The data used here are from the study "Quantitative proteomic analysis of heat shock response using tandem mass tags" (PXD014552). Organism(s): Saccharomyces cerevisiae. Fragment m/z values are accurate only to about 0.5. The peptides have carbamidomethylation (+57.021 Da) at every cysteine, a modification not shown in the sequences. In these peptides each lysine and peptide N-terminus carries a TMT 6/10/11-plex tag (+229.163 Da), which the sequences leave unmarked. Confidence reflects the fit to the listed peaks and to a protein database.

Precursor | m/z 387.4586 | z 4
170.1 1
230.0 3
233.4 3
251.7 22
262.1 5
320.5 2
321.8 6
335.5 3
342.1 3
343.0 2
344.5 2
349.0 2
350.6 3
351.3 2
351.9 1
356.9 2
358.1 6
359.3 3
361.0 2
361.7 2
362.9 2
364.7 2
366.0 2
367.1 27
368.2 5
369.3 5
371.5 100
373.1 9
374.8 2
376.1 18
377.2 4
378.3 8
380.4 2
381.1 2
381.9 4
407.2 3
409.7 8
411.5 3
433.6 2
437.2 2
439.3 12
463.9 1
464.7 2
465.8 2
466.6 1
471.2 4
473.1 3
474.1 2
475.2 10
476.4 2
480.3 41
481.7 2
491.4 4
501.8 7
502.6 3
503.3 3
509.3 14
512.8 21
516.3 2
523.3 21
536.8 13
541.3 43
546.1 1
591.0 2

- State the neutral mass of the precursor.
  Taking the proton mass 1.00728 off the m/z and then multiplying by 4 gives 1545.805 Da.

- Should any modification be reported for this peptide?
  Yes, modified as follows: oxidation on M6.

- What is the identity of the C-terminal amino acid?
  R = arginine.

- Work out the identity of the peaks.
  {"251.7": "y4^2+", "367.1": "b1", "368.2": "b1 isotope", "439.3": "y7^2+", "512.8": "y8^2+", "523.3": "b3 or b7^2+", "541.3": "y9^2+"}

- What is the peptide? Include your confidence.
  HVGFIM[Oxidation]DGNRR, probability 0.90

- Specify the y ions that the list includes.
  y4, y7, y8 and y9.

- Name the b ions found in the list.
  b1.